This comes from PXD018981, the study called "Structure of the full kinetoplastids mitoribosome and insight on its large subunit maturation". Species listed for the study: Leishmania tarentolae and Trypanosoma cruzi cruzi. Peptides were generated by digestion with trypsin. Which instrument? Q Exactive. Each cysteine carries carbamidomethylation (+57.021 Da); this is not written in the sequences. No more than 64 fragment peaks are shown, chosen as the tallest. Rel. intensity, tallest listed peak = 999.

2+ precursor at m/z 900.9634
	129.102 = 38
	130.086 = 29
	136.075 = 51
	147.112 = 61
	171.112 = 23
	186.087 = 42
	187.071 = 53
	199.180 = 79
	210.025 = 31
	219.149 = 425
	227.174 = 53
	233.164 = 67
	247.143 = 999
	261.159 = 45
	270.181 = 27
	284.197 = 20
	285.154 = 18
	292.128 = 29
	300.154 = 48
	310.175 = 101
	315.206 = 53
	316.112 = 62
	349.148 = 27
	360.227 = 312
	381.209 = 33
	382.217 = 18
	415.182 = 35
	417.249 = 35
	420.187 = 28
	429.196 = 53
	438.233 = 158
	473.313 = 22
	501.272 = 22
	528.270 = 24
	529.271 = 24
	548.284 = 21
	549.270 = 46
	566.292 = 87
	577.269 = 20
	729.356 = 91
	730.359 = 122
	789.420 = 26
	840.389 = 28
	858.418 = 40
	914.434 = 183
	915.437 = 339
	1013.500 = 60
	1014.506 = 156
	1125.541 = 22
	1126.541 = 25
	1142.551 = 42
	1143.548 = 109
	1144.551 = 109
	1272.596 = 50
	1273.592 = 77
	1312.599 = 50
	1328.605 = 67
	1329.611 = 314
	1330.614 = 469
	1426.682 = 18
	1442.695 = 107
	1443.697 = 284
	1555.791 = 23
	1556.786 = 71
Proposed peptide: VFILGEEVGQYQGAYK, probability 0.99
Calculated mass: 1799.9094 Da | Error: +1.6 ppm | Explained intensity: 57% | Bond coverage: 12 of 15 | Measured neutral mass: 1799.912 Da | Order not fixed by the main ion series: V1-F2, G5-E6, G9-Q10
Assigned peaks: y1-H2O = 129.102; y1-NH3 = 130.086; imm. Y = 136.075; y1 = 147.112; int LG = 171.112; int GQ = 186.087; int GE = 187.071; int IL-CO = 199.180; a2 = 219.149; int IL = 227.174; int FI-CO = 233.164; b2 = 247.143; int FI = 261.159; int ILG = 284.197; int VGQ = 285.154; int QY = 292.128; int LGE = 300.154; y2 = 310.175; int GEE = 316.112; int GQY = 349.148; b3 = 360.227; y3 = 381.209; int GEEV = 415.182; int QYQ = 420.187; int LGEE = 429.196; y4 = 438.233; b4 = 473.313; y5-NH3 = 549.270; y5 = 566.292; y6 = 729.356; y7-NH3 = 840.389; y8 = 914.434; y9 = 1013.500; y10 = 1142.551; y12 = 1328.605